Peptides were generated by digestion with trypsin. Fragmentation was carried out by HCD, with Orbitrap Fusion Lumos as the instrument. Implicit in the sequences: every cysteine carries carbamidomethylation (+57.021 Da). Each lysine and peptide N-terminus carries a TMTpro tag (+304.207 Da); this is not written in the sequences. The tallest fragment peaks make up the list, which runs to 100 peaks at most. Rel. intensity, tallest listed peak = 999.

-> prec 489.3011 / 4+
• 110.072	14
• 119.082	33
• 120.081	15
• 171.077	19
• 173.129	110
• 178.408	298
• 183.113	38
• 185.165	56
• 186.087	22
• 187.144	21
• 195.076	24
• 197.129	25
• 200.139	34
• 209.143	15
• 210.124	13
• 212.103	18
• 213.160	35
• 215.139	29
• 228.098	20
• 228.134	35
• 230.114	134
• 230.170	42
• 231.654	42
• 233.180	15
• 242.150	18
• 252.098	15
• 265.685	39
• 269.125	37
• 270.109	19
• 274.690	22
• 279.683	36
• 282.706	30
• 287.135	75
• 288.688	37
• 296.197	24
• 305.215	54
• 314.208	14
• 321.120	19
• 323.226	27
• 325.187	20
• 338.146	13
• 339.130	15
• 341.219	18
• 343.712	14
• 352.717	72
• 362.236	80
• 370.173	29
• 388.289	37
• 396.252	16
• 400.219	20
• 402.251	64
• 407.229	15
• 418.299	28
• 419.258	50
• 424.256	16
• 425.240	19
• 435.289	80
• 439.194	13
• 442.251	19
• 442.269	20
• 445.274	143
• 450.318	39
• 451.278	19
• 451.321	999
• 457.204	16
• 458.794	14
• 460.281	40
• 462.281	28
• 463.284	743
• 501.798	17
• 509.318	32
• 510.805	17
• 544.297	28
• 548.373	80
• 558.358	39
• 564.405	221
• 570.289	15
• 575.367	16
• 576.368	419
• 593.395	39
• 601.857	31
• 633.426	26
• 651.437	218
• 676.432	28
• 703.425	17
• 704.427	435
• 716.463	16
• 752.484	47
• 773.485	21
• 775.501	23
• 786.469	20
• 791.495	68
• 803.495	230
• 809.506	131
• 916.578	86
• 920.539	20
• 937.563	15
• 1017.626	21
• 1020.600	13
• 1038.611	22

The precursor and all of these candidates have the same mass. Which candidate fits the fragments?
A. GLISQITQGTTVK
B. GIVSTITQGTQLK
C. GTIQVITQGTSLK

Answer: C
Matched b and y ions stand at 10 for A, 4 for B and 15 for C.

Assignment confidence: almost certain, 99%
Fragment ions: 185.165 int(VI-28) | 186.087 int(QG) | 187.144 int(TI-28) | 197.129 int(TI-18) | 200.139 int(QV-28) | 212.103 int(TQ-18) | 213.160 int(VI) | 215.139 int(TI) | 228.134 int(QV) | 230.114 int(TQ) | 242.150 int(IQ) | 269.125 int(TQG-18) | 282.706 y2^2+ | 287.135 int(TQG) | 296.197 int(VIT-18) | 305.215 whole tag | 314.208 int(VIT) | 341.219 int(IQV) | 362.236 b1 | 396.252 y5-18^2+ | 400.219 int(ITQG) | 435.289 a2 | 442.269 int(TIQV) | 445.274 b2-18 | 451.321 y1 | 460.281 y6-18^2+ | 463.284 b2 | 510.805 y7-18^2+ | 548.373 a3 | 558.358 b3-18 | 564.405 y2 | 576.368 b3 | 633.426 y3-18 | 651.437 y3 | 676.432 a4 | 704.427 b4 | 752.484 y4 | 775.501 a5 | 786.469 b5-17 | 791.495 y5-18 | 803.495 b5 | 809.506 y5 | 916.578 b6 | 920.539 y6-17 | 937.563 y6 | 1017.626 b7 | 1020.600 y7-18 | 1038.611 y7